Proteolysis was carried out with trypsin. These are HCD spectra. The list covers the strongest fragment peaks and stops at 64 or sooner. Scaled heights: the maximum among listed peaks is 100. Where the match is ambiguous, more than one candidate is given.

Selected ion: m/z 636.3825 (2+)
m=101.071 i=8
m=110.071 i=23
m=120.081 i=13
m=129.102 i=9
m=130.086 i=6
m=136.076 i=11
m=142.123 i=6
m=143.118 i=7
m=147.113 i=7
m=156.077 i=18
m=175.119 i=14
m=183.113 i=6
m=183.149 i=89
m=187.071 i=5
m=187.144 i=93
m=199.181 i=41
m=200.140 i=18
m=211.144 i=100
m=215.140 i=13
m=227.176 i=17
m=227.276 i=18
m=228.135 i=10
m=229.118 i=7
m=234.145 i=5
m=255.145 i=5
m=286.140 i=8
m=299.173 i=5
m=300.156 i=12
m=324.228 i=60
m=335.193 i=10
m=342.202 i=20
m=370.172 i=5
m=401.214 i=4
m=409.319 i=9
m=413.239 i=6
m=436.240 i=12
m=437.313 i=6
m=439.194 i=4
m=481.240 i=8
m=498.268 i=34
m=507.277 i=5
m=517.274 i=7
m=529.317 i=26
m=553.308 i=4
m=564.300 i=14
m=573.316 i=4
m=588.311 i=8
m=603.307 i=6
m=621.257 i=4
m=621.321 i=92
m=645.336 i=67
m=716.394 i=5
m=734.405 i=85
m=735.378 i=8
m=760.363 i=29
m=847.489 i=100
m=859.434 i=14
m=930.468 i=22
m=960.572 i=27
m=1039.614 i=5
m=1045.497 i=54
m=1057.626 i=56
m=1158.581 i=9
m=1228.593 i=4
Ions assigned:
- 147.113: y(1) +K
- 234.145: y(2) +S
- 335.193: y(3) +T
- 436.240: y(4) +T
- 507.277: y(5) +A
- 564.300: y(6) +G
- 621.321: y(7) +G
- 734.405: y(8) +I
- 847.489: y(9) +L
- 960.572: y(10) +L
- 1057.626: y(11) +P
- 529.317: y(11)++
- 215.140: b(2) +TI
- 129.102: y(1)-H2O
- 130.086: y(1)-NH3
- 603.307: y(7)-H2O
- 716.394: y(8)-H2O
- 1039.614: y(11)-H2O
- 187.144: a(2)
- 183.149: int. IP-CO
- 199.181: int. LL-CO
- 211.144: int. IP
- 227.176: int. LL
- 228.135: int. IGG
- 299.173: int. IGGA
- 324.228: int. IPL
- 437.313: int. IPLL
Peptide matches:
* TIPLLIGGATTSK (prob. 99%)
PTMs: none; Explained intensity: 64%; Backbone bonds with an ion: 11 of 12; Order taken from the database: T1-I2